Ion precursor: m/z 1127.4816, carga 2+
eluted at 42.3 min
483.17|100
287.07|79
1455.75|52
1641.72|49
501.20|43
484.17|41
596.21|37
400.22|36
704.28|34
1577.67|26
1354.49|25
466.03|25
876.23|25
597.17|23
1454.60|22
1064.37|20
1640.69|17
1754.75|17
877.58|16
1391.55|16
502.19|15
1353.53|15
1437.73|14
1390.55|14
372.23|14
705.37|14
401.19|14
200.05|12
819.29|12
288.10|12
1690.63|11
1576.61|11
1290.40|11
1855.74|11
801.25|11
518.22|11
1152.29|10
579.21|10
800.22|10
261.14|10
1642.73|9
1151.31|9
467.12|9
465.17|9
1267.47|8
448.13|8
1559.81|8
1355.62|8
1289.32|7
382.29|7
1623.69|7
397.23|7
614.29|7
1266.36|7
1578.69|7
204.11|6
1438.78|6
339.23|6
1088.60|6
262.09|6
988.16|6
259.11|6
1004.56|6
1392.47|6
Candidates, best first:
1. [+57.0215]-DNLTLWTSDM[+15.9949]QGDGEEQNK, probability 0.70
Measured neutral mass: 2252.949 Da
Peak labels: a2 = 259.11, y2 = 261.14, b2 = 287.07, a3 or y3-NH3 = 372.23, b3-H2O = 382.29, b3 = 400.22, b3 M+1 = 401.19, b4-H2O = 483.17, b4-H2O M+1 = 484.17, b4 = 501.20, b4 M+1 = 502.19, y4 = 518.22, b5-H2O = 596.21, b5 = 614.29, y6 = 704.28, y6 M+1 = 705.37, y7-H2O = 801.25, y7 = 819.29, y8 = 876.23, y15^2 = 877.58, y9 = 1004.56, y10 = 1151.31, y11 = 1266.36, y12 = 1353.53, y13 = 1454.60, y14-NH3 = 1623.69, y14 = 1640.69

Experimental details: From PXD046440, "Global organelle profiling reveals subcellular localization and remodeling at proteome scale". The study's record names Homo sapiens and Human coronavirus OC43. The sample: strain: HEK293; material: cells. Protease for the digest: trypsin. Peptides were fragmented with HCD and the spectra were recorded on Orbitrap Fusion Lumos. Fragments were measured at unit resolution, so match them within 0.5 m/z.